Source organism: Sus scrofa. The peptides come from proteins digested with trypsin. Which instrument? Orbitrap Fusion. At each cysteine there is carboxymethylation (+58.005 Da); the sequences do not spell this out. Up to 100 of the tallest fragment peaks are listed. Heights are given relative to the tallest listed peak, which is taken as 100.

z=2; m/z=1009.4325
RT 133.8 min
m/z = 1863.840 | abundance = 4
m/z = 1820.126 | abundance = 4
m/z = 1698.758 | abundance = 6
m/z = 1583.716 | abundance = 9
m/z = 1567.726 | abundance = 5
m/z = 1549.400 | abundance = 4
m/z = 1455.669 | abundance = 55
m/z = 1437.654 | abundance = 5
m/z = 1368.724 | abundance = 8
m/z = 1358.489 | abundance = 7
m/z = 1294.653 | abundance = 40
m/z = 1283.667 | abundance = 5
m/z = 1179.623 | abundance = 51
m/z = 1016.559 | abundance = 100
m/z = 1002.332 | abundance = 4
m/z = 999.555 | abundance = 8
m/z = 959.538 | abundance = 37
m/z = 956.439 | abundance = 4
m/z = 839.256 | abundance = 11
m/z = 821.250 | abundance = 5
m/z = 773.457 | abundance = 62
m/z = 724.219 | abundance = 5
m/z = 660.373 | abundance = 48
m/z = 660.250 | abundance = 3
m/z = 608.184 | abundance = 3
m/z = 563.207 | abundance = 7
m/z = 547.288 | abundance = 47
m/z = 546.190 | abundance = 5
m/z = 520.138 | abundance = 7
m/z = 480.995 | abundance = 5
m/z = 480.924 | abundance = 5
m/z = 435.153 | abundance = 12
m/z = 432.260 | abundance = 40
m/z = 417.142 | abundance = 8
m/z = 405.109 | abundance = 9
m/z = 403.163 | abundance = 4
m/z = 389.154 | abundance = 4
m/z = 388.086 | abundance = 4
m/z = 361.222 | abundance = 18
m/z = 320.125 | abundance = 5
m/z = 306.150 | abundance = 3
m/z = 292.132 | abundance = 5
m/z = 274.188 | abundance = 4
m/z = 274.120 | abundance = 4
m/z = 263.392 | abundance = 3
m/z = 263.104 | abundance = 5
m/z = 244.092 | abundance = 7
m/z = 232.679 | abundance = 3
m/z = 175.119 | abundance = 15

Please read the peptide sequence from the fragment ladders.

Precursor at m/z 1009.4325 and 2+, hence neutral mass 2016.850 Da.

From the C-terminus, the y series, with water plus one proton (19.018) as its origin:
y1 175.119: +156.101 = R
y2 274.188: +99.069 = V
y3 361.222: +87.034 = S
y4 432.260: +71.038 = A
y5 547.288: +115.028 = D
y6 660.373: +113.085 = L/I
y7 773.457: +113.084 = L/I
y8 959.538: +186.081 = W
y9 1016.559: +57.021 = G
y10 1179.623: +163.064 = Y
y11 1294.653: +115.030 = D
y12 1455.669: +161.016 = C(+58.01)
y13 1583.716: +128.047 = Q
y14 1698.758: +115.042 = D
Subtracting the last y ion from MH+: 319.10 = a gap of unknown composition

b ladder, starting at 1.007 for a proton, read from the N-terminus:
b? 320.125: +319.118 = a gap of unknown composition
b? 435.153: +115.028 = D
b? 563.207: +128.054 = Q
b? 839.256: +276.049 = perhaps C(+58.01) + D (order unknown)

Reading, N- to C-terminus: [319.118 Da]DQCDYGWLLDASVR (unresolved stretches are given as masses). Mass does not tell L from I, so L stands for either.

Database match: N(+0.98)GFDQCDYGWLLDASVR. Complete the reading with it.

- N(+0.98)GF: calculated 319.117, observed 319.118
The peptide's calculated mass is 2016.852 Da.

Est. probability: 98%
Peak annotations:
1016.559 → y9
773.457 → y7
1455.669 → y12
1179.623 → y10
660.373 → y6
547.288 → y5
1294.653 → y11
432.260 → y4
959.538 → y8
361.222 → y3
175.119 → y1
435.153 → b4
839.256 → b7
1583.716 → y13
405.109 → int. DQC
417.142 → b4-H2O
520.138 → int. DQCD
563.207 → b5
1698.758 → y14
292.132 → a3
546.190 → b5-NH3
320.125 → b3
821.250 → b7-H2O
263.104 → int. FD
1437.654 → y12-H2O
274.188 → y2